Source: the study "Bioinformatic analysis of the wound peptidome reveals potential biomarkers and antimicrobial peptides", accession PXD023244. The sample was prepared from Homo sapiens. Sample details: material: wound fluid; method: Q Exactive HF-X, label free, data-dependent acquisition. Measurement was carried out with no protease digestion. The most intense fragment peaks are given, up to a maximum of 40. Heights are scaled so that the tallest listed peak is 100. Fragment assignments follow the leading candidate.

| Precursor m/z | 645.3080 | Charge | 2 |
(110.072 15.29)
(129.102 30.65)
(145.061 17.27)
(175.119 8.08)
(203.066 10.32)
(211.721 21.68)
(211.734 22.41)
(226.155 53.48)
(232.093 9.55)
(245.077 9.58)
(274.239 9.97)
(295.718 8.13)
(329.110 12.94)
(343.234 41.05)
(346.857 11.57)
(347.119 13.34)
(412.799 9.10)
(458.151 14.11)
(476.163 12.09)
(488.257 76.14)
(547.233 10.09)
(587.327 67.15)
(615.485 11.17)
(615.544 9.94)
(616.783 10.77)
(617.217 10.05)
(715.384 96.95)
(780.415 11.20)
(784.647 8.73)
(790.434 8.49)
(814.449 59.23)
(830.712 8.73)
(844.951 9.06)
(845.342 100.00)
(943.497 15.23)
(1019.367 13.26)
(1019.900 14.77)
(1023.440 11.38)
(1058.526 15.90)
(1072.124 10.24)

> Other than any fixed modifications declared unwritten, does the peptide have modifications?
Modifications to report: none.

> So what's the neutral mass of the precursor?
1288.601 Da, where the mass equals 2 times (m/z − 1.00728).

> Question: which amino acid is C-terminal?
R = arginine.

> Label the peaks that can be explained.
y1 175.119
y4 488.257
y5 587.327
y6 715.384
y7 814.449
y8 943.497
y9 1058.526
b2 145.061
b3 232.093
b4 347.119
b5 476.163
b4-H2O 329.110
b5-H2O 458.151
internal SD 203.066
internal DE 245.077

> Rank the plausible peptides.
SGSDEVQVGQQR (confidence 99%)

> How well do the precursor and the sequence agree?
We calculate m/z 645.3077, so the error is +0.5 ppm.

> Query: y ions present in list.
y1, y4, y5, y6, y7, y8 and y9.